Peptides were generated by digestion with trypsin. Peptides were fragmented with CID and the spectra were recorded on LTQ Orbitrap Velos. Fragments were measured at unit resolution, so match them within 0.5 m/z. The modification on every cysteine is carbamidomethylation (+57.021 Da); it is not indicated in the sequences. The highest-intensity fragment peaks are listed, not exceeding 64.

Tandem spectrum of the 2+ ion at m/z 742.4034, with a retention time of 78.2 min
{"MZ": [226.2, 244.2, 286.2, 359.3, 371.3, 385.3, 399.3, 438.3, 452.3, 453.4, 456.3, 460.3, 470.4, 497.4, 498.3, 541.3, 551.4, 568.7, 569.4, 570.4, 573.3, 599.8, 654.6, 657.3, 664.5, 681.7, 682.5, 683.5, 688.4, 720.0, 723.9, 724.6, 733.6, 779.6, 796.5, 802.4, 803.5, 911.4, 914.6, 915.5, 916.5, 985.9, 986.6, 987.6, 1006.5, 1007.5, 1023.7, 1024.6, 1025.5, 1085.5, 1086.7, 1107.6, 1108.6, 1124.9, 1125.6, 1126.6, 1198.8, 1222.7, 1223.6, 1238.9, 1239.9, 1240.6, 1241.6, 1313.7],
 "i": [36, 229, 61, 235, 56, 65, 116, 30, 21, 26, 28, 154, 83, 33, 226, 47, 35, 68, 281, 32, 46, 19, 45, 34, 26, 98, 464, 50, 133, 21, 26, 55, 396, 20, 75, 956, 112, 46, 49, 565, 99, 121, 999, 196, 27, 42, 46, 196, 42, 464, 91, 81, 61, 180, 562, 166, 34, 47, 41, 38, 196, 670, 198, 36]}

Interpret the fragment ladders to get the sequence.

Neutral precursor mass: 1482.792 Da, from m/z 742.4034 at charge 2+.

In the y series, reading runs from the C-terminus and begins at water plus a proton (19.018):
y2 244.2: +225.2 = a mass that would fit K/Q + P
y3 359.3: +115.1 = D
y4 460.3: +101.0 = T
y5 573.3: +113.0 = L/I
y6 688.4: +115.1 = D
y7 802.4: +114.0 = N
y8 915.5: +113.1 = L/I
y9 986.6: +71.1 = A
y10 1085.5: +98.9 = V
y11 1198.8: +113.3 = L/I
y12 1313.7: +114.9 = D
The last y ion falls 170.1 short of MH+, which corresponds to a mass that would fit A + V, or G + L/I

b series | from N-terminus | start H+ (1.007):
b? 286.2: +285.2 = a mass that would fit E + R, or V + W
b? 399.3: +113.1 = L/I
b? 498.3: +99.0 = V
b? 569.4: +71.1 = A
b? 682.5: +113.1 = L/I
b? 796.5: +114.0 = N
b? 911.4: +114.9 = D
b? 1024.6: +113.2 = L/I
b? 1125.6: +101.0 = T
b? 1240.6: +115.0 = D
The last b ion falls 225.2 short of MH+ minus water, which corresponds to a mass that would fit K/Q + P

What the steps support is (170.1 Da)DLVALNDLTD(225.2 Da); they leave the rest open. Any L could be I.

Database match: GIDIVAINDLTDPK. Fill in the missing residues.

GI weighs 170.106, for the gap of 170.1.
PK weighs 225.148, for the gap of 225.2.
Calculated mass 1482.793 Da; observed 1482.792 Da.

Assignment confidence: secure
Annotation: 226.2 = y2-18; 244.2 = y2; 286.2 = b3; 359.3 = y3; 371.3 = a4; 399.3 = b4; 460.3 = y4; 470.4 = a5; 498.3 = b5; 541.3 = a6; 551.4 = b6-18; 569.4 = b6; 570.4 = b6 M+1; 573.3 = y5; 657.3 = y12^2; 664.5 = b7-18; 682.5 = b7; 683.5 = b7 M+1; 688.4 = y6; 733.6 = precursor-18^2; 779.6 = b8-17; 796.5 = b8; 802.4 = y7; 803.5 = y7 M+1; 911.4 = b9; 915.5 = y8; 916.5 = y8 M+1; 986.6 = y9; 987.6 = y9 M+1; 1006.5 = b10-18; 1007.5 = b10-17; 1024.6 = b10; 1025.5 = b10 M+1; 1085.5 = y10; 1086.7 = y10 M+1; 1107.6 = b11-18; 1125.6 = b11; 1126.6 = b11 M+1; 1198.8 = y11; 1222.7 = b12-18; 1240.6 = b12; 1241.6 = b12 M+1; 1313.7 = y12